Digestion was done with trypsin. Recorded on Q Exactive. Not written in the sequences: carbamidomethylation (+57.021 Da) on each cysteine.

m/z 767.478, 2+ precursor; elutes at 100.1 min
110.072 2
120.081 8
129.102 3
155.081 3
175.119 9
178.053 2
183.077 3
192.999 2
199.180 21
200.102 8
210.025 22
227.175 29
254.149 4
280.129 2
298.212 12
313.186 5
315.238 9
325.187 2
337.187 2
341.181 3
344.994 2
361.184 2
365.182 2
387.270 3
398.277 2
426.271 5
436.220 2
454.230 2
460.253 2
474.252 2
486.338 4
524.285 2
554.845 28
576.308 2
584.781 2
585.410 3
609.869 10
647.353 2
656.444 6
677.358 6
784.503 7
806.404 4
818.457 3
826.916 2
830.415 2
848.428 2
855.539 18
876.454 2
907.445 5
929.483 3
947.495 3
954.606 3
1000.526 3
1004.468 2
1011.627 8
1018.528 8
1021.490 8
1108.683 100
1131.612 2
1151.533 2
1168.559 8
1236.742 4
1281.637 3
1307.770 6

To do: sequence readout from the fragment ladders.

Precursor: m/z 767.478; charge: 2+; neutral mass: 1532.941 Da.

y ladder as read from the C-terminus, with water plus a proton (19.018) as the base:
y1 175.119: +156.101 = R
y3 387.270: +212.151 = a gap that fits L/I + V (order open)
y4 486.338: +99.068 = V
y5 585.410: +99.072 = V
y6 656.444: +71.034 = A
y7 784.503: +128.059 = Q
y8 855.539: +71.036 = A
y9 954.606: +99.067 = V
y10 1011.627: +57.021 = G
y11 1108.683: +97.056 = P
y12 1236.742: +128.059 = Q
y13 1307.770: +71.028 = A
Gap between the last y ion and the whole peptide (MH+): 226.18 = tentatively L/I + L/I

b-ion ladder, read starting at the N-terminus, from a single proton (1.007):
b2 227.175: +226.168 = tentatively L/I + L/I
b3 298.212: +71.037 = A
b4 426.271: +128.059 = Q

That gives {226.168}AQPGVAQAVV{212.151}R; these steps do not settle the rest.

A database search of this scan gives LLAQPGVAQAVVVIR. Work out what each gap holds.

226.168: LL, 226.168 by calculation
212.151: VI, 212.152 by calculation
The peptide's calculated mass is 1532.940 Da.

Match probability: 0.99
Fragment annotation: 175.12 -> y1, 387.27 -> y3, 486.34 -> y4, 585.41 -> y5, 656.44 -> y6, 784.50 -> y7, 855.54 -> y8, 954.61 -> y9, 1011.63 -> y10, 1108.68 -> y11, 554.85 -> y11 2+, 1236.74 -> y12, 1307.77 -> y13, 227.18 -> b2, 298.21 -> b3, 426.27 -> b4, 199.18 -> a2, 398.28 -> a4, 155.08 -> int PG, 200.10 -> int AQ, 254.15 -> int PGV, 313.19 -> int LAQ, 325.19 -> int PGVA, 524.29 -> int PGVAQA
Likely also present: EAPLHVSNVAIFNTETSKADR [z=3] - 361.18 -> y3, 576.31 -> y5, 647.35 -> b6, 677.36 -> y6, 806.40 -> y7, 848.43 -> b8, 907.45 -> y8, 947.50 -> b9, 1018.53 -> b10, 1021.49 -> y9, 1131.61 -> b11, 1168.56 -> y10, 1281.64 -> y11